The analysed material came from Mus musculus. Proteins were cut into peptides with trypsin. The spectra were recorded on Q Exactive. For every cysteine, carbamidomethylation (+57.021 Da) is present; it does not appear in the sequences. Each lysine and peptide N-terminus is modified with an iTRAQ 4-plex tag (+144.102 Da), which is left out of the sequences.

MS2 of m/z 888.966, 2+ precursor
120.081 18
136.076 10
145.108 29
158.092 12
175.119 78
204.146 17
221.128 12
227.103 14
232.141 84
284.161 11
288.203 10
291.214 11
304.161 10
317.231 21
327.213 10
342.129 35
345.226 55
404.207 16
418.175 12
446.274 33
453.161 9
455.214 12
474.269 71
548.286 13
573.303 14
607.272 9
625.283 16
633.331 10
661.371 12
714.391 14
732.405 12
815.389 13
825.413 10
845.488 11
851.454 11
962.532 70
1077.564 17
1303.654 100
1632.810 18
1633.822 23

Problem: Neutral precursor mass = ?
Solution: 1775.917 Da; that is (m/z − 1.00728) times 2.

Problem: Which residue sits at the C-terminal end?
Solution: Arginine, written R.

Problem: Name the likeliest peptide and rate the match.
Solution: SLEPEDLSTILMER, probability 99%

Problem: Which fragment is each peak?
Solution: {"intact tag": 145.11, "y1-17": 158.09, "y1": 175.12, "a1": 204.15, "internal EP": 227.10, "b1": 232.14, "y2": 304.16, "a2": 317.23, "b2-18": 327.21, "internal PED": 342.13, "b2": 345.23, "y3-17": 418.18, "a3": 446.27, "internal PEDL": 455.21, "b3": 474.27, "y4": 548.29, "y5": 661.37, "b6": 815.39, "y8": 962.53, "y9": 1077.56, "y11": 1303.65}

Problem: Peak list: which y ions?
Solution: y1, y2, y4, y5, y8, y9 and y11.

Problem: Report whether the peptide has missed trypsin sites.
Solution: Missed sites: 0.